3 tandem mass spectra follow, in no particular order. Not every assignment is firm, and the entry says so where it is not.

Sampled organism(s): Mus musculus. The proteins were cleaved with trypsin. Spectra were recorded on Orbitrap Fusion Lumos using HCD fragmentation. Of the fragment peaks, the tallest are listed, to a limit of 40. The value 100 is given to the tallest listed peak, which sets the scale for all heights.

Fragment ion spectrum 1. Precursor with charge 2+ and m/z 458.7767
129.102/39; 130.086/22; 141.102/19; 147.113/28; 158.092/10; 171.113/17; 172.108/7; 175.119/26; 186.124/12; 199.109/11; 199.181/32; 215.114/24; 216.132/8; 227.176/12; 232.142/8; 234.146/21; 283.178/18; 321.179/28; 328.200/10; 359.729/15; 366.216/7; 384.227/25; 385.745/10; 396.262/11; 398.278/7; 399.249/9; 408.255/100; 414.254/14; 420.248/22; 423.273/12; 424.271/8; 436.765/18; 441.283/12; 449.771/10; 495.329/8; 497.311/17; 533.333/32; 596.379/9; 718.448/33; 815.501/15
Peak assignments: y1 (147.11); y2 (234.15); y3 (321.18); y4 (420.25); y5 (533.33); y6 (718.45); y6^2+ (359.73); y7 (815.50); y7^2+ (408.26); b2 (199.11); b3 (384.23); b4 (497.31); b5 (596.38); y1-H2O (129.10); y1-NH3 (130.09); y7-H2O^2+ (399.25); b3-H2O (366.22); a2 (171.11); p-H2O^2+ (449.77); internal-PK[Carbamidomethyl] (283.18); internal-PK[Carbamidomethyl]I (396.26); internal-K[Carbamidomethyl]IV (398.28); internal-PK[Carbamidomethyl]IV (495.33)
Possible identities:
#1 TPK[Carbamidomethyl]IVSSK (probable, 90%)

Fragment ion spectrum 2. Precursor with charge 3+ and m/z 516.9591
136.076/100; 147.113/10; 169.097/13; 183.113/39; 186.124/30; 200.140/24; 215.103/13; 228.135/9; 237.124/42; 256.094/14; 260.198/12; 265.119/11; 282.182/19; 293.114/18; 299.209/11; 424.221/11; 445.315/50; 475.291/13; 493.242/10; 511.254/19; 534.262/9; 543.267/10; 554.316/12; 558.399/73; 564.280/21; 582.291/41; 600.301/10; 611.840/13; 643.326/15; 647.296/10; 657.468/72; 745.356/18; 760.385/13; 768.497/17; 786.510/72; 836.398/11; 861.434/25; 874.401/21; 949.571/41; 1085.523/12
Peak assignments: y1 (147.11); y2 (260.20); y3 (445.32); y4 (558.40); y5 (657.47); y6 (786.51); y7 (949.57); y7^2+ (475.29); y10^2+ (611.84); b2 (228.14); b6 (600.30); y6-H2O (768.50); b4-H2O (424.22); b5-H2O (511.25); b6-H2O (582.29); b7-H2O (745.36); b8-H2O (874.40); a2 (200.14); a3 (299.21); internal-VD (215.10); internal-YE-CO (265.12); internal-YE (293.11); imm. Y (136.08)
Possible identities:
#1 QVVDSAYEVIK[Carbamidomethyl]LK (likely, 80%)
#2 QVVDSAYEVIKLK[Carbamidomethyl] (unlikely, 10%)
Same sequence; the site is what is uncertain.

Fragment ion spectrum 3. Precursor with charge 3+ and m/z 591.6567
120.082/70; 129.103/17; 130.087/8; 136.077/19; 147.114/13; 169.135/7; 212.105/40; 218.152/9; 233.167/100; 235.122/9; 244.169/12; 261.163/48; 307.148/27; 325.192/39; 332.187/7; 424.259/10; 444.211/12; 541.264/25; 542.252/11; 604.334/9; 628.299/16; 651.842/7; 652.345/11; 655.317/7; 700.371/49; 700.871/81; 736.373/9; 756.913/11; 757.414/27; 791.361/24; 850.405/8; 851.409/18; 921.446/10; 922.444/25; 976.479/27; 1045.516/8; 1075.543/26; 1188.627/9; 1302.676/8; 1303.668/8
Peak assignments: y1 (147.11); y2 (307.15); y3 (444.21); y4 (541.26); y5 (628.30); y6 (791.36); y7 (976.48); y8 (1075.54); y9 (1188.63); y10 (1302.68); y10^2+ (651.84); y11^2+ (700.37); y12^2+ (756.91); b2 (261.16); y1-H2O (129.10); y1-NH3 (130.09); a2 (233.17); internal-PN (212.11); internal-PH (235.12); internal-IPN (325.19); internal-PNIV (424.26); imm. F (120.08); imm. Y (136.08); y10^2+ M+1 (652.35); y11^2+ M+1 (700.87); y10 M+1 (1303.67)
Possible identities:
#1 FIIPNIVK[Carbamidomethyl]YSPHC[Carbamidomethyl]K (probable, 90%)